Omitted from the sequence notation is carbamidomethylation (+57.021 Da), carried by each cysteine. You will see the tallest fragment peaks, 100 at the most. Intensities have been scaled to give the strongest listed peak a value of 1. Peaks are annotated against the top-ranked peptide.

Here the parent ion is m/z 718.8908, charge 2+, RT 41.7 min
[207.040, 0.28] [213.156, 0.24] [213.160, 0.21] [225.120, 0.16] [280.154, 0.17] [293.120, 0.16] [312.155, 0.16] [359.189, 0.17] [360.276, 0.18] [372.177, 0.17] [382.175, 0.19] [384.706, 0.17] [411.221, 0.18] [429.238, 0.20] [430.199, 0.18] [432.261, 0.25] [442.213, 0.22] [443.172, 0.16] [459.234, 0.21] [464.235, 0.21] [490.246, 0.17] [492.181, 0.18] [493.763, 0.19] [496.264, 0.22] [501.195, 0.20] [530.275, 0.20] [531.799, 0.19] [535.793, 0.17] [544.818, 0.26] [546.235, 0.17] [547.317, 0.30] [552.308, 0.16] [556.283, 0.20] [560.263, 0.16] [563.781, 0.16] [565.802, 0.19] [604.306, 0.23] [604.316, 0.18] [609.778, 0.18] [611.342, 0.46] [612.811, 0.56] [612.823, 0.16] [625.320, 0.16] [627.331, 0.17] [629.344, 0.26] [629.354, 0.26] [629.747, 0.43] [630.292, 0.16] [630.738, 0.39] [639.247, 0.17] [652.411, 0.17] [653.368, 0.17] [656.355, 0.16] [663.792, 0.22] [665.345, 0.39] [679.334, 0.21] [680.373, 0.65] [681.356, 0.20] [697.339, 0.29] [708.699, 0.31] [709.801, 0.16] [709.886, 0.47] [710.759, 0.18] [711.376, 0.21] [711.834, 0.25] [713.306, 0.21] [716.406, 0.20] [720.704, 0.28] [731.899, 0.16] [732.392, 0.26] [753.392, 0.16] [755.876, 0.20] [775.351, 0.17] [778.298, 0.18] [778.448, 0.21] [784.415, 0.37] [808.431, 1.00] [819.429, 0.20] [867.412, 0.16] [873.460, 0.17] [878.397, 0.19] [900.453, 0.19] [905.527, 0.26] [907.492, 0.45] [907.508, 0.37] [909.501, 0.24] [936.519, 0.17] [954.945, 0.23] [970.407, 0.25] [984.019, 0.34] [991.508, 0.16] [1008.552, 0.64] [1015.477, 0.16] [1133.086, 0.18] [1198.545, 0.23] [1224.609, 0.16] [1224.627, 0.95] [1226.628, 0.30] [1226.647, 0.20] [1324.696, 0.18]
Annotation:
ion	m/z
b2	213.160
b4-H2O	411.221
b4	429.238
y4	432.261
y9-NH3++	496.264
b5	530.275
y11-NH3++	604.306
b6-H2O	611.342
y11++	612.811
b6	629.354
y6	680.373
p-H2O++	709.886
y7	808.431
y8	907.492
y9-NH3	991.508
y9	1008.552
y11	1224.627
Possible peptides:
  IVSETVQTFGSLR [almost certain]
Modifications: none
Monoisotopic mass: 1435.7671 Da
Matched intensity: 29%
Cleavages seen: 6 of 12
Neutral mass: 1435.767 Da
Stretches of unproven order: I1-V2, S3-E4, T8-F9, G10-R13

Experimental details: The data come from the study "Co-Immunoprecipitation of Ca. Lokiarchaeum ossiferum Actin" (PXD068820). Origin (species): Candidatus Lokiarchaeum ossiferum. Conditions of this sample: material: formaldehyde-crosslinked cell lysate; treatment: IgG beads (control); extract: immunoprecipitation, on-bead digest. Proteolysis was carried out with trypsin. Recorded on timsTOF HT.